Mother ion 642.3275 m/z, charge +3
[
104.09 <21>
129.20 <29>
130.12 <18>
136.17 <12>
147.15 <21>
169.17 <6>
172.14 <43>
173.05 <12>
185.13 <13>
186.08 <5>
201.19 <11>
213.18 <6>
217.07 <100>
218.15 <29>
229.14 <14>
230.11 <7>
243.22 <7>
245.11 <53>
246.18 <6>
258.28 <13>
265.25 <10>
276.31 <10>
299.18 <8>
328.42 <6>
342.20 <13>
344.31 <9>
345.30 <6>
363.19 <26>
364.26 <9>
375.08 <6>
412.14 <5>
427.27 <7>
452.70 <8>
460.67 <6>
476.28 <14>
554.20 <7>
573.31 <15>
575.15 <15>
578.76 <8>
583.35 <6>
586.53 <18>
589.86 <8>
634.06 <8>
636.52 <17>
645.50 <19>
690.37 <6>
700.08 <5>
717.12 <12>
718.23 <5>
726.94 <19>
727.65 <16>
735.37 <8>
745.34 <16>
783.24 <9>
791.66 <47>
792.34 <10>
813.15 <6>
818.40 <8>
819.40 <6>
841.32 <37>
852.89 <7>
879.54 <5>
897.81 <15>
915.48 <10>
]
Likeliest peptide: MLVEYTQNQKDVLSEK, 99%
Chemical formula: C83H137N21O29S
Theoretical neutral mass: 1923.9612 Da
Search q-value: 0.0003
Residues whose order the peaks leave open: T6-Q9, D11-V12
Peak identities:
147.15  y1
276.31  y2
363.19  y3
476.28  y4
690.37  y6
818.40  y7
645.50  y11^2
726.94  y12^2
791.66  y13^2
841.32  y14^2
897.81  y15^2
245.11  b2
344.31  b3
554.20  b9^2
217.07  a2
104.09  Imm-M
136.17  Imm-Y
364.26  y3 M+1

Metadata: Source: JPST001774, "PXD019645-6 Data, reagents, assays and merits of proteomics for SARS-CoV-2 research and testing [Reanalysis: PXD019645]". Cell line lysates digested to peptides, analysed on an Orbitrap Fusion Lumos; includes stable isotope labelled and PRM assays; these runs are reprocessed search results. Digested with trypsin. MS used: Orbitrap Fusion Lumos. Low-resolution MS/MS; allow 0.5 m/z on fragment masses.